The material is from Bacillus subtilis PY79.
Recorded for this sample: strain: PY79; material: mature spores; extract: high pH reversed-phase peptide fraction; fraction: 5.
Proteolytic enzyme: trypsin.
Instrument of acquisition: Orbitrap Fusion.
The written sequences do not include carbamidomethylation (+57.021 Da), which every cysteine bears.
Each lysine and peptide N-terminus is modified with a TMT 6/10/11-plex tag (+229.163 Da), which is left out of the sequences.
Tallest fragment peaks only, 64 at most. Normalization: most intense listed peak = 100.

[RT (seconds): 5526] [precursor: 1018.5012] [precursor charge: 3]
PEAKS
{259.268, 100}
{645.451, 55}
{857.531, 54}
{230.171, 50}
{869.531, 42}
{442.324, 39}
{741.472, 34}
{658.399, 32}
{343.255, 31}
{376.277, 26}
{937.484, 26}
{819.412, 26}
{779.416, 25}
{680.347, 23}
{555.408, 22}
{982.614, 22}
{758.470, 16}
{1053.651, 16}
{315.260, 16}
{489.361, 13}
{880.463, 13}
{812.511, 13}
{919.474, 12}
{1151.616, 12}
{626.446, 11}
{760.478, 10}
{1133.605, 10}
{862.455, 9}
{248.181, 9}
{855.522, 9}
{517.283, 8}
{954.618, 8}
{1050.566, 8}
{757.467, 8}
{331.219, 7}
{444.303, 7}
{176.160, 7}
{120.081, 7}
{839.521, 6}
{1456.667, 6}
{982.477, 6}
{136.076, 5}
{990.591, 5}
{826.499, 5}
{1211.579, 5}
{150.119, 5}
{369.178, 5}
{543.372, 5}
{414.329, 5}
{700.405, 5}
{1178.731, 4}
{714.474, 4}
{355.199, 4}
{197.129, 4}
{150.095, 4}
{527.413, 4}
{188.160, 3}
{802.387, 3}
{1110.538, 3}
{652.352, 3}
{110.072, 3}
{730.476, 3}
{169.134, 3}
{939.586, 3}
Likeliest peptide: EASYVTGITLFADGGMTQYPSFQAGRG 90%
Mods: only the fixed ones
Calculated monoisotopic mass: 3052.4803 Da
Matched intensity: 28%
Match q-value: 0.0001
Protein: Glucose 1-dehydrogenase (gdh, P12310)
Location: 235-261
Protein's organism: Bacillus subtilis
Measured neutral mass: 3052.482 Da
Order not fixed by the main ion series: E1-S3, L10-D13, G14-M16, P20-G27
Identified fragments: 230.171 cleaved tag, 937.484 b7, 819.412 y8, 779.416 b5, 680.347 b4, 880.463 b6, 919.474 b7-H2O, 1151.616 b9, 1133.605 b9-H2O, 862.455 b6-H2O, 517.283 b3, 1050.566 b8, 331.219 a1, 120.081 Imm-F, 1456.667 y14, 982.477 y9, 136.076 Imm-Y, 1211.579 y11, 802.387 y8-NH3, 1110.538 y10, 652.352 a4